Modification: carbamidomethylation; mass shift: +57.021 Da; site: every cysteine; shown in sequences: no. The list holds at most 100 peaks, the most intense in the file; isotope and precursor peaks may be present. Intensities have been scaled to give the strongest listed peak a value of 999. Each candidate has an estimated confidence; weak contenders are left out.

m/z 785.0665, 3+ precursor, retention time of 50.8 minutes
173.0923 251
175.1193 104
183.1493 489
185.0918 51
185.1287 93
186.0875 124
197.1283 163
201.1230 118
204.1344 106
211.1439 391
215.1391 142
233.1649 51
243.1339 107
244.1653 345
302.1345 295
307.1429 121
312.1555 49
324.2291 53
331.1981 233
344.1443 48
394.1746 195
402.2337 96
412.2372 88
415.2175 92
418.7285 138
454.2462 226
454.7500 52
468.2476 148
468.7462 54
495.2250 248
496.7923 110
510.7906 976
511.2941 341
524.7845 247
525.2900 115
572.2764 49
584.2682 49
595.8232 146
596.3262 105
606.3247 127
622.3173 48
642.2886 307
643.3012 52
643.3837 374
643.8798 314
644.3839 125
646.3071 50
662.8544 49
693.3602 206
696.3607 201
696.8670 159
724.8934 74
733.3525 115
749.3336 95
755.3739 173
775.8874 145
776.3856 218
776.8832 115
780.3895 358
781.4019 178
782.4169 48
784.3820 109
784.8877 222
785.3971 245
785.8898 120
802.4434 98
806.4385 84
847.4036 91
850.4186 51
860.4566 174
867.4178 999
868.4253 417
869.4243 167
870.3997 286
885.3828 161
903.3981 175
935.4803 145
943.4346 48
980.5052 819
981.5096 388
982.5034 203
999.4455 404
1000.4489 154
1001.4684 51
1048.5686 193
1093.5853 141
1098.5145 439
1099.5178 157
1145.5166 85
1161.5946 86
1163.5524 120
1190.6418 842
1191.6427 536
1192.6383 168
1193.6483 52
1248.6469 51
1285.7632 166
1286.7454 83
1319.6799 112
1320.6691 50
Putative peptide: TAELSGSSSTLEPIISSSGFASPK - confident, 99%
Chemical formula: C101H165N25O39
Calculated mass: 2352.1697 Da
Explained intensity: 38%
Bonds covered: 15 of 23
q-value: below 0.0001
Source protein: Isoform 2 of Nuclear pore complex protein Nup153 (NUP153, P49790-2)
Protein positions: 556-579
Order not shown by the fragments: T1-A2, S5-S7, S8-L11, G19-F20, P23-K24
Interpreted peaks: 244.1653 y2 | 331.1981 y3 | 402.2337 y4 | 606.3247 y6 | 693.3602 y7 | 780.3895 y8 | 867.4178 y9 | 980.5052 y10 | 1093.5853 y11 | 1190.6418 y12 | 595.8232 y12++ | 1319.6799 y13 | 173.0923 b2 | 302.1345 b3 | 415.2175 b4 | 646.3071 b7 | 1163.5524 b12 | 903.3981 b10-H2O | 1145.5166 b12-H2O | 324.2291 internal PII | 596.3262 y12++ M+1 | 868.4253 y9 M+1 | 869.4243 y9 M+2 | 981.5096 y10 M+1 | 1191.6427 y12 M+1 | 1192.6383 y12 M+2 | 1193.6483 y12 M+3

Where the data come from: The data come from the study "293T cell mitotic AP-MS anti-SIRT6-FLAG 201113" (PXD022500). Species: Homo sapiens. Paclitaxel-arrested 293T cells lysed, anti-FLAG immunoprecipitation, SDS-PAGE, in-gel tryptic digestion; nano-LC C18 120 min gradient, Q Exactive HF-X DDA, ion trap CID MS/MS; Sequest HT/Proteome Discoverer and SAINT scoring. Digestion enzyme: trypsin. Fragmentation | HCD.